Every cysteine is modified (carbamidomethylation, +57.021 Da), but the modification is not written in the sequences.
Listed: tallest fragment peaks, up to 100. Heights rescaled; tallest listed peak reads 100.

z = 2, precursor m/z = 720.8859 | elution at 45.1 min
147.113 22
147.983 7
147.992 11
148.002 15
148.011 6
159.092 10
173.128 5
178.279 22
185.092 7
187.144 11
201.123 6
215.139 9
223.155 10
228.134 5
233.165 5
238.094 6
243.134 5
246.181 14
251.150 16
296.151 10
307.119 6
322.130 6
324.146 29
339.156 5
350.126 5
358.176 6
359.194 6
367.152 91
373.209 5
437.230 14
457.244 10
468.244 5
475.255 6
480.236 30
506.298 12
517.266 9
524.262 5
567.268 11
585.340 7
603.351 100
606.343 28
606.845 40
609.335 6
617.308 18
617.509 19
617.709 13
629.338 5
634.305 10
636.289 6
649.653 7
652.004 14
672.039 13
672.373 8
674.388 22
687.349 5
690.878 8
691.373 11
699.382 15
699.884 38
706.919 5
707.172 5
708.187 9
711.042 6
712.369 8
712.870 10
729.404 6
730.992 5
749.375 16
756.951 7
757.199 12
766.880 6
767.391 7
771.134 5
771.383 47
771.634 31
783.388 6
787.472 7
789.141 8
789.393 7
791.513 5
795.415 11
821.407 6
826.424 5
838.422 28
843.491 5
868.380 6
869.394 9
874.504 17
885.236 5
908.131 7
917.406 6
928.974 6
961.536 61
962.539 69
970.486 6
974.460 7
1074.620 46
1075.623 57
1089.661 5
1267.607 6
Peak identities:
m/z 147.113: y1 +K
m/z 246.181: y2 +V
m/z 506.298: y4 +PY
m/z 603.351: y5 +P
m/z 674.388: y6 +A
m/z 787.472: y7 +L
m/z 874.504: y8 +S
m/z 961.536: y9 +S
m/z 1074.620: y10 +L
m/z 606.343: y11^2 +H
m/z 367.152: b2 +[+43.0058]-WH
m/z 480.236: b3 +L
m/z 567.268: b4 +S
m/z 767.391: b6 +SL
m/z 838.422: b7 +A
m/z 468.244: b8^2 +P
m/z 636.289: b5-H2O
m/z 749.375: b6-H2O
m/z 339.156: a2
m/z 712.369: prec-NH3^2
m/z 358.176: PPY internal
m/z 359.194: SSLA internal
m/z 457.244: PPYV internal
m/z 159.092: Imm-W
m/z 606.845: y11^2 isotope
m/z 712.870: prec-NH3^2 isotope
m/z 962.539: y9 isotope
m/z 1075.623: y10 isotope
Ranking:
1. [+43.0058]-WHLSSLAPPYVK | probable, 85%
Theoretical neutral mass: 1439.7561 Da
Error: +0.8 ppm
Bonds covered: 10 of 11
Protein: Centrosomal protein of 192 kDa (CEP192, Q8TEP8)
Protein's organism: Homo sapiens

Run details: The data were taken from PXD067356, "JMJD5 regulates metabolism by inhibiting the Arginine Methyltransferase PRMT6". Organisms in this study: Homo sapiens and Mus musculus. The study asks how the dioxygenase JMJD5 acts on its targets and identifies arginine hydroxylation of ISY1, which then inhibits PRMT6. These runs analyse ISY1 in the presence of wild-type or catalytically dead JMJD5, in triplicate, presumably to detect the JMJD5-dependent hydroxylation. Sample details: genotype: JMJD5 wild type. The peptides come from proteins digested with trypsin. Instrument used: Orbitrap Fusion Lumos. Fragmentation used: HCD.